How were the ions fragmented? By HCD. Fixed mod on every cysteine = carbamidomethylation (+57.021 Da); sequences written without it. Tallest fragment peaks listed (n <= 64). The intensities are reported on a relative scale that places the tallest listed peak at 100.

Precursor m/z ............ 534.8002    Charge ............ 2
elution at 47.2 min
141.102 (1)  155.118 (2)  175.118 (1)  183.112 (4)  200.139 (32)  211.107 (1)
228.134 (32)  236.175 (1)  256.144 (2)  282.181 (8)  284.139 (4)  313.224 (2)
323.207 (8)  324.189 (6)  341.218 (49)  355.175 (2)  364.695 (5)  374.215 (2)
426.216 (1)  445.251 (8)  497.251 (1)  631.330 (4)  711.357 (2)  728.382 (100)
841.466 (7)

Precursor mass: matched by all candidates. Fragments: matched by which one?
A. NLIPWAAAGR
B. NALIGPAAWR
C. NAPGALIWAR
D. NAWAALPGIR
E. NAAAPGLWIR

A, which is NLIPWAAAGR.

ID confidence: confident
Labelled peaks: y1 (175.118) | y4 (374.215) | y5 (445.251) | y6 (631.330) | y7 (728.382) | y7^2 (364.695) | y8 (841.466) | b2 (228.134) | b3 (341.218) | y7-NH3 (711.357) | b2-NH3 (211.107) | b3-H2O (323.207) | b3-NH3 (324.189) | a2 (200.139) | a3 (313.224) | int. PW-CO (256.144) | int. PW (284.139) | int. PWA (355.175) | int. PWAA (426.216) | int. PWAAA (497.251)